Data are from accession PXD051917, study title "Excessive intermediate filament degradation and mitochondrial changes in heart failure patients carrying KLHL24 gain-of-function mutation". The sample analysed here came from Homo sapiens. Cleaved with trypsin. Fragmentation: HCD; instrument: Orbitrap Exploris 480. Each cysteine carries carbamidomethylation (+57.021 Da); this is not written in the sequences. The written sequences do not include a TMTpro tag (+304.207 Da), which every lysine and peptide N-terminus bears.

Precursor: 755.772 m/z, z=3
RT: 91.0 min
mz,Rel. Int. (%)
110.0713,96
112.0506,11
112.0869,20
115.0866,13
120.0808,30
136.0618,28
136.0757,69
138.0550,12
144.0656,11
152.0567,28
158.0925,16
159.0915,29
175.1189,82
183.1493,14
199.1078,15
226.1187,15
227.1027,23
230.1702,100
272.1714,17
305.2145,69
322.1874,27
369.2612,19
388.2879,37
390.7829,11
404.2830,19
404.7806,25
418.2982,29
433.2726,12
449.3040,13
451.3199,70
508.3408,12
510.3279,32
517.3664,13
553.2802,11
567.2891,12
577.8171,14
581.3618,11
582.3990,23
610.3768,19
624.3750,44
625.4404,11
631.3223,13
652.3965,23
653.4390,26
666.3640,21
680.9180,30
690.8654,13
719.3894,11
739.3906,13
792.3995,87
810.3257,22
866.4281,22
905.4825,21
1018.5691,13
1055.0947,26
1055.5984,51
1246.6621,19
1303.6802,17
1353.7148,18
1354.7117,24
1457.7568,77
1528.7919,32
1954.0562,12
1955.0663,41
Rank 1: KAPGGPMLLPQTYGAR, 99%
Formula: C90[13C]14H171N23[15N]4O26S; Monoisotopic mass: 2264.2960 Da; Protein's organism: Homo sapiens; Residues the ladder does not order: P3-G4, P6-M7, P10-Q11, T12-A15
Assigned peaks: y7+ 792.3995, y1+ 175.1189, y14+ 1457.7568, immonium Y 136.0757, tag ion 305.2145, b7++ 624.3750, y15+ 1528.7919, b5++ 510.3279, b8++ 680.9180, b2++ 404.7806, y8+ 905.4825, immonium R-NH3 112.0869, y11+ 1246.6621, b1++ 369.2612, y12+ 1303.6802, y1-NH3+ 158.0925, internal-APG 226.1187, y9+ 1018.5691, y5+ 567.2891, internal-PGGPML 553.2802